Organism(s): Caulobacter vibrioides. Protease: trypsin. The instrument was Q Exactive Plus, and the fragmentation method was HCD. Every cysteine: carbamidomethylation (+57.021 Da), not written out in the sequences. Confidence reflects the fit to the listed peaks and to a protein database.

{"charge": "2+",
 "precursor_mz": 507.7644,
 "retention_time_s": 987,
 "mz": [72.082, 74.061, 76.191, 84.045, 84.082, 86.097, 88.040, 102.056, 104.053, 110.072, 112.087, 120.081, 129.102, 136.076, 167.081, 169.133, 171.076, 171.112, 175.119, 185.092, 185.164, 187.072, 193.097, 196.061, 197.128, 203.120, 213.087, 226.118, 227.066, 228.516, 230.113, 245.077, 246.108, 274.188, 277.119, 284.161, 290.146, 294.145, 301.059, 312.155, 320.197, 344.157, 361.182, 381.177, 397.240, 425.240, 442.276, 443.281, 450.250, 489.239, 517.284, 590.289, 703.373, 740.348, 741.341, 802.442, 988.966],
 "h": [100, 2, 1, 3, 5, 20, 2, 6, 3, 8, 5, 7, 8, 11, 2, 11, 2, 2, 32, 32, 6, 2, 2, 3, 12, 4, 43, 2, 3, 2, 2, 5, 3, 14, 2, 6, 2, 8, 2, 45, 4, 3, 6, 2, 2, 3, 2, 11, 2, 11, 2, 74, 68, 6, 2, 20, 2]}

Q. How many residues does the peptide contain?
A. Residue count: 9.

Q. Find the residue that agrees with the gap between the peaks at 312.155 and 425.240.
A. Measured gap 113.085 versus residue mass 113.084: a match to leucine or isoleucine (L/I).

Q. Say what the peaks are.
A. 175.119 = y1 +R | 290.146 = y2 +D | 361.182 = y3 +A | 489.239 = y4 +Q | 590.289 = y5 +T | 703.373 = y6 +I | 802.442 = y7 +V | 450.250 = y8(2+) +P | 213.087 = b2 +DP | 312.155 = b3 +V | 425.240 = b4 +I | 344.157 = y3-NH3 | 294.145 = b3-H2O | 88.040 = a1 | 185.092 = a2 | 284.161 = a3 | 169.133 = int. PV-CO | 187.072 = int. AD | 197.128 = int. PV | 230.113 = int. TQ | 72.082 = imm V | 74.061 = imm T | 84.045 = imm Q-NH3 | 86.097 = imm L/I | 112.087 = imm R-NH3

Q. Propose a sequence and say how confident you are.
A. DPVITQADR (confident, 99%)

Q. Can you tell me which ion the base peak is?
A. You are looking at imm V at m/z 72.082, which corresponds to the immonium ion of valine.